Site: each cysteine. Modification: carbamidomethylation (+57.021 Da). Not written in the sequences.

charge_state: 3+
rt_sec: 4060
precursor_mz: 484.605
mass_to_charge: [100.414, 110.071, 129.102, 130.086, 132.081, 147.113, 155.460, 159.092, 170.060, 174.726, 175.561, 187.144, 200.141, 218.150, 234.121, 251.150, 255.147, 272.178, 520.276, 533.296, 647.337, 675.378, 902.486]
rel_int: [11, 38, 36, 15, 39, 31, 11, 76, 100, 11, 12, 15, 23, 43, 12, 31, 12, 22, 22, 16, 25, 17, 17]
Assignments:
imm W: 159.092
y(2): 218.150
imm H: 110.071
y(1)-H2O: 129.102
y(1): 147.113
int(LH): 251.150
b(5)-NH3: 647.337
y(2)-H2O: 200.141
y(9)^2+: 520.276
a(2): 272.178
y(6): 675.378
y(8): 902.486
y(1)-NH3: 130.086
ID: WILHNLNETIAK (probable, 90%)
Mods: none
Molecular formula: C67H106N18O18
Calculated mass: 1450.7932 Da
Cleavages seen: 5 of 11
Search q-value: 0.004
Source protein: Valine--tRNA ligase (valS, Q97S45)
Species: Streptococcus pneumoniae
Neutral mass: 1450.793 Da
Residues the ladder does not order: W1-L3, N5-L6, N7-I10

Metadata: Organisms in this study: Streptococcus pneumoniae TIGR4 and Streptococcus pneumoniae D39. The peptides come from proteins digested with trypsin. Data acquired on Q Exactive HF.